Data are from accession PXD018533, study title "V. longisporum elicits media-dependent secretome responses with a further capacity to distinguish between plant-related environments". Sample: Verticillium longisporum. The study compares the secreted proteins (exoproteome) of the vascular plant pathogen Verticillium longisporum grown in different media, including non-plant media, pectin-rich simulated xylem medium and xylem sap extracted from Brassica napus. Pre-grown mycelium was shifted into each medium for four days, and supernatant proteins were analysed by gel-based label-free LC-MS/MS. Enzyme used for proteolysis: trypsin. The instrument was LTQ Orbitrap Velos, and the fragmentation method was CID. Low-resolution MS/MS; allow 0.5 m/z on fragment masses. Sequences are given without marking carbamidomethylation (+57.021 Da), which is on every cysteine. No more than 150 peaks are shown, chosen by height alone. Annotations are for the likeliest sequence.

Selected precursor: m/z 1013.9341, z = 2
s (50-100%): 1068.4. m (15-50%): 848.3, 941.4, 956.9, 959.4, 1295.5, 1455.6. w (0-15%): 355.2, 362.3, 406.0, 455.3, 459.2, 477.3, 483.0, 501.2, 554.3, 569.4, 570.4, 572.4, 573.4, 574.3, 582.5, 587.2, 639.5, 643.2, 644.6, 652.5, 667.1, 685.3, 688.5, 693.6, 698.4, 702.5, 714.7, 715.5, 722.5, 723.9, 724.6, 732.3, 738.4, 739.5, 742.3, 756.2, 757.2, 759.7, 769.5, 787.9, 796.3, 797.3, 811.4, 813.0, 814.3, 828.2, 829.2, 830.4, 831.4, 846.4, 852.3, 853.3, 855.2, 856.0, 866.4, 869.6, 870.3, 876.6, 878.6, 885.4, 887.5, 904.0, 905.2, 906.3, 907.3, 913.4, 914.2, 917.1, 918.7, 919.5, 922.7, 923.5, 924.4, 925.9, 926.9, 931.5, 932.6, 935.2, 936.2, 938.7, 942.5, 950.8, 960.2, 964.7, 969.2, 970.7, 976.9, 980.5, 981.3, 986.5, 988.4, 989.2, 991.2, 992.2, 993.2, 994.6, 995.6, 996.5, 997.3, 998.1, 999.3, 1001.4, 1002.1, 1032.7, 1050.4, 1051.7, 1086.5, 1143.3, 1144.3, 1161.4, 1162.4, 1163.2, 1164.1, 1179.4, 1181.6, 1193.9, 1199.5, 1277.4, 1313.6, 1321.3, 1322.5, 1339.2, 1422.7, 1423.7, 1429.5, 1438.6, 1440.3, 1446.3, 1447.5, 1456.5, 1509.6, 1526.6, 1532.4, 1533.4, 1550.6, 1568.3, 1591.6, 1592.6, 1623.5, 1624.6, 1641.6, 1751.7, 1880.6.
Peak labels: [(459.2, "y(5)"), (587.2, "y(6) +Q"), (688.5, "y(7) +T"), (848.3, "y(8) +C"), (1068.4, "y(10) +GY"), (1181.6, "y(11) +I"), (1295.5, "y(12) +N"), (1455.6, "y(13) +C"), (1526.6, "y(14) +A"), (1641.6, "y(15) +D"), (885.4, "y(16)++ +Q"), (501.2, "b(5)"), (732.3, "b(7) +AC"), (846.4, "b(8) +N"), (959.4, "b(9) +I"), (1179.4, "b(11) +GY"), (831.4, "y(8)-NH3"), (1050.4, "y(10)-H2O"), (554.3, "b(6)-H2O"), (828.2, "b(8)-H2O"), (829.2, "b(8)-NH3"), (941.4, "b(9)-H2O"), (999.3, "b(10)-NH3"), (1161.4, "b(11)-H2O"), (1550.6, "b(14)-H2O"), (942.5, "b(9)-H2O M+1"), (1456.5, "y(13) M+1")]
Top candidate: ASVQDACNIGYCTQN(-nh3)GGTK [0.65]
Measured neutral mass: 2025.854 Da